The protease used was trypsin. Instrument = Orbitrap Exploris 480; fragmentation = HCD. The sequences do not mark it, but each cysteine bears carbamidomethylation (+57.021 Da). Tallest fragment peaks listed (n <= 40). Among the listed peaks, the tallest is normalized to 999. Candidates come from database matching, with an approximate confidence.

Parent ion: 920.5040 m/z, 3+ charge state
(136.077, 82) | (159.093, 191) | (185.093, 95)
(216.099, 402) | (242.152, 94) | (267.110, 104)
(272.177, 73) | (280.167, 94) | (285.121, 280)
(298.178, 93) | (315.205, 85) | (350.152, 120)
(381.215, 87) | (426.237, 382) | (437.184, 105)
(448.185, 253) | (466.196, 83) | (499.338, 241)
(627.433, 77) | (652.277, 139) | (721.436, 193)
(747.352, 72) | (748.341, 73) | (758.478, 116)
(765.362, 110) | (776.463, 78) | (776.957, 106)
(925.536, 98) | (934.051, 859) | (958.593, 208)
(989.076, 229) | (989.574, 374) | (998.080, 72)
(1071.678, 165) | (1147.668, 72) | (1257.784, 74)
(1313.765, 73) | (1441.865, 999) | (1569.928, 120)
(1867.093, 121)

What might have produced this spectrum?
NTSYWLQPSLQPSSVISIMKPVRK
Match confidence: 99%
Other candidates: n/a

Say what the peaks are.
- 499.338: y4+
- 627.433: y5+
- 758.478: y6+
- 958.593: y8+
- 1071.678: y9+
- 1257.784: y11+
- 1441.865: y13+
- 721.436: y13++
- 1569.928: y14+
- 1867.093: y17+
- 934.051: y17++
- 998.080: y18++
- 1147.668: y20++
- 216.099: b2+
- 466.196: b4+
- 652.277: b5+
- 765.362: b6+
- 776.463: y14-H2O++
- 776.957: y14-NH3++
- 925.536: y17-NH3++
- 989.076: y18-H2O++
- 989.574: y18-NH3++
- 285.121: b3-H2O+
- 448.185: b4-H2O+
- 747.352: b6-H2O+
- 748.341: b6-NH3+
- 185.093: internal-PS
- 242.152: internal-LQ
- 280.167: internal-PSL-H2O
- 298.178: internal-PSL
- 350.152: internal-YW
- 426.237: internal-LQPS
- 437.184: internal-SYW
- 136.077: immonium Y
- 159.093: immonium W

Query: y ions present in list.
y4, y5, y6, y8, y9, y11, y13, y14, y17, y18 and y20.

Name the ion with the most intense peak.
Assignment for m/z 1441.865: y13+, i.e. the last 13 residues (PSSVISIMKPVRK), charge 1+.

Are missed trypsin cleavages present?
1: after R23.

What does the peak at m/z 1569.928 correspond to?
The annotation at m/z 1569.928 is y14+, which stands for the last 14 residues (QPSSVISIMKPVRK), charge 1+.